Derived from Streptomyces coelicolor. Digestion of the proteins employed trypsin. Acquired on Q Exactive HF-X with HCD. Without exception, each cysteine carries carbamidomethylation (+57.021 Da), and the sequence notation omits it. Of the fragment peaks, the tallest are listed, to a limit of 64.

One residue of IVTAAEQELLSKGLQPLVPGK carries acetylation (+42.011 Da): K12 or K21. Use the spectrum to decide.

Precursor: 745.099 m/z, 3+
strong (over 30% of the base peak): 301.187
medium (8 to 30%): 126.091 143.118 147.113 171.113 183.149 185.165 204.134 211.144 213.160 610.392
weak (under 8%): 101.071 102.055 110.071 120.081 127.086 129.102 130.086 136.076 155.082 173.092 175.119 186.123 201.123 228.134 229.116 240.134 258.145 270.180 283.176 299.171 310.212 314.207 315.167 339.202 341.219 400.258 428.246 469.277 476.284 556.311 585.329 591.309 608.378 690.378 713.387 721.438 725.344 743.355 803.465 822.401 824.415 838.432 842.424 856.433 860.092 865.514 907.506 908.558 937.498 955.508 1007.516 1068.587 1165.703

The site is K12: IVTAAEQELLSK[+42.0106]GLQPLVPGK. The ion evidence from y2 at 204.134, y3 at 301.187 and y6 at 610.392 matches a modified K12 and not a modification on K21.

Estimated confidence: 99%
Peak identities:
* 101.071 = imm Q
* 102.055 = imm E
* 126.091 = imm K(ac)-17
* 127.086 = int PG-28
* 129.102 = y1-18
* 130.086 = y1-17
* 143.118 = imm K(ac)
* 147.113 = y1
* 155.082 = int PG
* 171.113 = int GL
* 173.092 = int TA
* 183.149 = int PL-28
* 185.165 = a2
* 186.123 = y2-18
* 201.123 = int VT
* 204.134 = y2
* 211.144 = int PL
* 213.160 = b2
* 228.134 = int K[+42.0106]G
* 240.134 = int SK[+42.0106]-18
* 258.145 = int SK[+42.0106]
* 283.176 = y3-18
* 299.171 = int GLQ
* 301.187 = y3
* 310.212 = int PLV
* 314.207 = b3
* 315.167 = int SK[+42.0106]G
* 339.202 = int LQP
* 341.219 = int K[+42.0106]GL
* 400.258 = y4
* 428.246 = int LSK[+42.0106]G
* 469.277 = int K[+42.0106]GLQ
* 585.329 = b6
* 610.392 = y6
* 713.387 = b7
* 824.415 = b8-18
* 842.424 = b8
* 908.558 = y9
* 937.498 = b9-18
* 955.508 = b9
* 1068.587 = b10
* 1165.703 = y11